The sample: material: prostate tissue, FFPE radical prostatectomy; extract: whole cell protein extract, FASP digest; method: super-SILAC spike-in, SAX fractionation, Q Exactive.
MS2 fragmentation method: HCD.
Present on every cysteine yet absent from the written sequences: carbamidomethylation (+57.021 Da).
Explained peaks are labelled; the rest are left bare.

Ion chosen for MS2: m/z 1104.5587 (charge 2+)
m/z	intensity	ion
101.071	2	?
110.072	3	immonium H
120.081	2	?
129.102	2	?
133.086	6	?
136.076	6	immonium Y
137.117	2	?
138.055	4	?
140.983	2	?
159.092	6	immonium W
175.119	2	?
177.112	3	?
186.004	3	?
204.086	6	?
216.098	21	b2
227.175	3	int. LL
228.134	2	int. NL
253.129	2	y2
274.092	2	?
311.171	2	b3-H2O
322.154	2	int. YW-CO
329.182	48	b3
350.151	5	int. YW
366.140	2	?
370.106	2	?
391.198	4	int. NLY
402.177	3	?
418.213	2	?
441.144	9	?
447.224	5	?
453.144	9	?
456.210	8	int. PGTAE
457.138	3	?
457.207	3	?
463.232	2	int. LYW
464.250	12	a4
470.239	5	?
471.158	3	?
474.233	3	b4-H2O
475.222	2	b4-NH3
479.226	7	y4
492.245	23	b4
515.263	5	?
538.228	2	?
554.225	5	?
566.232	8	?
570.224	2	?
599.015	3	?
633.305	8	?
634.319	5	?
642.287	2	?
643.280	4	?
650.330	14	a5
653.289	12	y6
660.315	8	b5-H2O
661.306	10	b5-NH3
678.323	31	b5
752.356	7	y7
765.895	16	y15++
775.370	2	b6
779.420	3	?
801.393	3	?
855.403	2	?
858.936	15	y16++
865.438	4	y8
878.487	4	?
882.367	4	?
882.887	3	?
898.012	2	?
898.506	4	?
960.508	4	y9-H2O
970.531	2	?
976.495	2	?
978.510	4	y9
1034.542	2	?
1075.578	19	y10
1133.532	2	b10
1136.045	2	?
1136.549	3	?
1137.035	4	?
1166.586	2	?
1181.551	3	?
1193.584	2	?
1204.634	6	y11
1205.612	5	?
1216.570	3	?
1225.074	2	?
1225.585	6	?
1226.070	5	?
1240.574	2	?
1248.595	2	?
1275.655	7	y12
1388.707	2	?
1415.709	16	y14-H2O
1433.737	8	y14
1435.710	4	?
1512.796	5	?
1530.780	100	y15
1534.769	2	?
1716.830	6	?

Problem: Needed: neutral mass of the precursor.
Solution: Subtract 1.00728 from the m/z and multiply the result by 2: 2207.103 Da.

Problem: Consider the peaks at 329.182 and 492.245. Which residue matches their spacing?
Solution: The gap equals 163.063 and corresponds to tyrosine (Y), which has a residue mass of 163.063.

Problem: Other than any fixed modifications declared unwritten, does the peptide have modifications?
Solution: None.

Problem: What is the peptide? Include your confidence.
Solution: TNLYWPGTAEPLLVSSPEHP - 99%

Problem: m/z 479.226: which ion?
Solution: The peak at m/z 479.226 comes from y4, that is, the last 4 residues (PEHP), charge 1+.

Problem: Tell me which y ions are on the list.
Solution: y2, y4, y6, y7, y8, y9, y10, y11, y12, y14, y15 and y16.